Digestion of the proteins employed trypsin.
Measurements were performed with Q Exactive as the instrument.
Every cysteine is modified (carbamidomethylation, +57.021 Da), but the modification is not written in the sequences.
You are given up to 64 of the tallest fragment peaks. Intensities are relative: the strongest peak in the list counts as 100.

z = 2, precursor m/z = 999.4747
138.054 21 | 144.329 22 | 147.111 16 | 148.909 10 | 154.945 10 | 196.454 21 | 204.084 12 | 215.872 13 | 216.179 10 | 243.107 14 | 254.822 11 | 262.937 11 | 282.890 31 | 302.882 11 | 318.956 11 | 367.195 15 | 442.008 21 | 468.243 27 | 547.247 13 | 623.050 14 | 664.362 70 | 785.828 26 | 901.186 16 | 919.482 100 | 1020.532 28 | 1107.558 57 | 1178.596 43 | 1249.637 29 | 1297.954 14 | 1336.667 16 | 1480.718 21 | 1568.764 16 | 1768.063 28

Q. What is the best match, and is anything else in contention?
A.
  STQNSGSSAASTPSAPVTGYK (99%)

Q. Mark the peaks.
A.
- 147.111: y(1)+
- 243.107: int(QN)
- 367.195: y(3)+
- 468.243: y(4)+
- 664.362: y(6)+
- 919.482: y(9)+
- 1020.532: y(10)+
- 1107.558: y(11)+
- 1178.596: y(12)+
- 1249.637: y(13)+
- 1336.667: y(14)+
- 1480.718: y(16)+

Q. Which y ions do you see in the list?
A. y1, y3, y4, y6, y9, y10, y11, y12, y13, y14 and y16.

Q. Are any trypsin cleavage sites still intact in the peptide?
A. None.